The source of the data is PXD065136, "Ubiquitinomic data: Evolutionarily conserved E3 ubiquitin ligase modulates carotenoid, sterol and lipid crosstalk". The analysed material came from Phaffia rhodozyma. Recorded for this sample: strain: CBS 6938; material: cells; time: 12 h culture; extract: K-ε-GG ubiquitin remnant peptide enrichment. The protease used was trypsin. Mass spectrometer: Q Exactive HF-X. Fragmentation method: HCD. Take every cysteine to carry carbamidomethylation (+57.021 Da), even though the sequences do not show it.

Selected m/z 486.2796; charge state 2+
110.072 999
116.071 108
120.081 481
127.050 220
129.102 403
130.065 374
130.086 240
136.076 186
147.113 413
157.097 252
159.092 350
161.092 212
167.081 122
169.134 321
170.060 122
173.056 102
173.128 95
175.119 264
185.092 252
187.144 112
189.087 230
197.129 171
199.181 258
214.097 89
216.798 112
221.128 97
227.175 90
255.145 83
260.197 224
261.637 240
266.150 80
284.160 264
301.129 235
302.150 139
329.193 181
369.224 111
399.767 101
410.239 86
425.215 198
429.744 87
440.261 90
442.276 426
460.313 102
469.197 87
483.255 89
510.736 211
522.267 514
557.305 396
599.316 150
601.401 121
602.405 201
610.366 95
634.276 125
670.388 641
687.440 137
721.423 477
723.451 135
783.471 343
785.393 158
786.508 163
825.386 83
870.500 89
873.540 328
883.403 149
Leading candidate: TSILDLGPR
Confidence in the match: confident
Other contenders: -
Mods: none
Calculated mass: 970.5447 Da
Precursor error: -0.1 ppm
Matched intensity: 22%
Cleavages seen: 7 of 8
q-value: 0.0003
Protein: Exocyst complex component EXO84 (A0A0F7SLP6)
Species: Phaffia rhodozyma
Residues whose order the peaks leave open: G7-P8
Ion assignments:
110.072 999 ?
116.071 108 ?
120.081 481 ?
127.050 220 ?
129.102 403 ?
130.065 374 ?
130.086 240 ?
136.076 186 ?
147.113 413 ?
157.097 252 ?
159.092 350 ?
161.092 212 a2
167.081 122 ?
169.134 321 ?
170.060 122 ?
173.056 102 ?
173.128 95 ?
175.119 264 y1
185.092 252 ?
187.144 112 ?
189.087 230 b2
197.129 171 ?
199.181 258 ?
214.097 89 ?
216.798 112 ?
221.128 97 ?
227.175 90 ?
255.145 83 y2-NH3
260.197 224 ?
261.637 240 ?
266.150 80 ?
284.160 264 b3-H2O
301.129 235 ?
302.150 139 ?
329.193 181 y3
369.224 111 ?
399.767 101 ?
410.239 86 ?
425.215 198 ?
429.744 87 ?
440.261 90 ?
442.276 426 y4
460.313 102 ?
469.197 87 ?
483.255 89 ?
510.736 211 ?
522.267 514 ?
557.305 396 y5
599.316 150 ?
601.401 121 ?
602.405 201 ?
610.366 95 ?
634.276 125 ?
670.388 641 y6
687.440 137 ?
721.423 477 ?
723.451 135 ?
783.471 343 y7
785.393 158 ?
786.508 163 ?
825.386 83 ?
870.500 89 y8
873.540 328 ?
883.403 149 ?